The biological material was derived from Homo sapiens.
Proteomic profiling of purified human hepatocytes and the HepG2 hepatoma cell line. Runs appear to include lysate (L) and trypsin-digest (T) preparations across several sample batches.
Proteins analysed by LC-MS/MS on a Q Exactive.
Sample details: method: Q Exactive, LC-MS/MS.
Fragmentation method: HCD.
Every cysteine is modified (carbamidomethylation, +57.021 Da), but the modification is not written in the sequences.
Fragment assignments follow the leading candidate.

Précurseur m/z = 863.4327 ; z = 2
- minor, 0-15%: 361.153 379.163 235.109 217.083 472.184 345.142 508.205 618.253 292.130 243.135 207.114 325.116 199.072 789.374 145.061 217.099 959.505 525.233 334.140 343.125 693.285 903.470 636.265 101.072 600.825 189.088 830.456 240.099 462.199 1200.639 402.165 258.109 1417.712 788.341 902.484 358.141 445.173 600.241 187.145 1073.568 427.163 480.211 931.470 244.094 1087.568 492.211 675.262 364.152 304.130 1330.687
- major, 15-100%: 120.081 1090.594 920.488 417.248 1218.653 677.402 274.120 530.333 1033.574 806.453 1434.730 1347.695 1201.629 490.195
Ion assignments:
417.248	y3 +REL
530.333	y4 +L
677.402	y5 +F
920.488	y7 +NE
1033.574	y8 +I
1090.594	y9 +G
1218.653	y10 +Q
1347.695	y11 +E
1434.730	y12 +S
145.061	b2 +GS
292.130	b3 +F
379.163	b4 +S
508.205	b5 +E
636.265	b6 +Q
693.285	b7 +G
243.135	y2-H2O
902.484	y7-H2O
1073.568	y9-NH3
1200.639	y10-H2O
1201.629	y10-NH3
600.825	y10-H2O²⁺
1417.712	y12-NH3
274.120	b3-H2O
361.153	b4-H2O
490.195	b5-H2O
618.253	b6-H2O
789.374	b14-NH3²⁺
480.211	a5
189.088	int. SE-CO
199.072	int. SE-H2O
207.114	int. SF-CO
217.083	int. SE
217.099	int. SF-H2O
235.109	int. SF
240.099	int. EQ-H2O
244.094	int. NE
258.109	int. EQ
345.142	int. SEQ
364.152	int. FSE
402.165	int. SEQG
492.211	int. FSEQ
101.072	imm. Q
120.081	imm. F
Rank 1: GSFSEQGINEFLREL
Match confidence: 99%
PTMs: none
Mass error: +8.0 ppm
Share of listed intensity explained: 86%
Bond coverage: 10 of 14
From protein: Protein disulfide-isomerase A6 (PDIA6, Q15084)
Protein positions: 374-388
Organism: Homo sapiens
Observed mass: 1724.851 Da